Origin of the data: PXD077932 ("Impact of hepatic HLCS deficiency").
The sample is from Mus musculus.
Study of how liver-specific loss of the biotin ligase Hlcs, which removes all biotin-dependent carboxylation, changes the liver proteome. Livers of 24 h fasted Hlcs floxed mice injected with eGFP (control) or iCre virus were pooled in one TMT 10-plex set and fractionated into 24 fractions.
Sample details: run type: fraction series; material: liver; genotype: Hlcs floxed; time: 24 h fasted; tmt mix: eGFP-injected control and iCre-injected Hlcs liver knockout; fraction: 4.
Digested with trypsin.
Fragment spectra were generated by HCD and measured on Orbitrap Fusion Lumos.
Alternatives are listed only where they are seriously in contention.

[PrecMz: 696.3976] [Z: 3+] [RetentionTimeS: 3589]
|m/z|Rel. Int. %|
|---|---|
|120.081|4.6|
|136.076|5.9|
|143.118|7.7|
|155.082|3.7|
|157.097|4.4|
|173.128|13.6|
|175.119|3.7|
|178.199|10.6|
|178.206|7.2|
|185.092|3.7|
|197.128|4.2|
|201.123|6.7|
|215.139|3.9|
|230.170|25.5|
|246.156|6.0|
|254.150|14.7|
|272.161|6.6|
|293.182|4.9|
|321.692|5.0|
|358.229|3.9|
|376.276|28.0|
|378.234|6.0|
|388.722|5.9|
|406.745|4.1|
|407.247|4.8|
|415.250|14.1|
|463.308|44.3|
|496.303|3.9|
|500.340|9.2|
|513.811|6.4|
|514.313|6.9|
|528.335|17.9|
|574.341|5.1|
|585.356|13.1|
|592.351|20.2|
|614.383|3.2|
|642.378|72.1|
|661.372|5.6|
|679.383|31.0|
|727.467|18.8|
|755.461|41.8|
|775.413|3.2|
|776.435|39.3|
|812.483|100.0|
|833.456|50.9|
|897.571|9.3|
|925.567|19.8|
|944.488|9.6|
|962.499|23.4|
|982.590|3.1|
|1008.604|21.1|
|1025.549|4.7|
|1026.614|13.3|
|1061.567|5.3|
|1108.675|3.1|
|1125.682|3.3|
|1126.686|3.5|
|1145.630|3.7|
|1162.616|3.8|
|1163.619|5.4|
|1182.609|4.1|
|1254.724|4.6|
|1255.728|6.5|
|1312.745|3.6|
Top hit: (+229.16)-GAGIGGLGITVEGPSESK(+229.16)
Match confidence: high
Next best: none close
Mods: a TMT 6/10/11-plex tag on the N-terminus and a TMT 6/10/11-plex tag on K18
Chemical formula: C85[13C]8H157N21[15N]2O30
Error: +1.6 ppm
Intensity explained: 87%
Bonds covered: 16 of 17
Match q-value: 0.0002
Source protein: Filamin-B (Flnb, Q80X90)
Location: 1355-1372
Measured neutral mass: 2086.171 Da
Residues whose order the peaks leave open: G1-A2
Fragment matches:
812.483,b8
642.378,b6
833.456,y6
463.308,y2
755.461,b7
776.435,y5
679.383,y4
376.276,y1
230.170,whole tag
962.499,y7
1008.604,b10-H2O
592.351,y3
925.567,b9
727.467,a7
528.335,b4
254.150,GIT-H2O internal
415.250,b3
173.128,TV-CO internal
1026.614,b10
585.356,b5
944.488,y7-H2O
897.571,a9
500.340,a4
201.123,TV internal
272.161,GIT internal
1255.728,b12 M+1
388.722,y5²⁺
661.372,y4-H2O
1163.619,y9 M+1
1061.567,y8
574.341,y3-H2O
1254.724,b12
157.097,PS-CO internal
197.128,IT-H2O internal
358.229,b2
215.139,IT internal
1162.616,y9
155.082,GP internal
185.092,PS internal
1126.686,b11 M+1
1125.682,b11
614.383,a6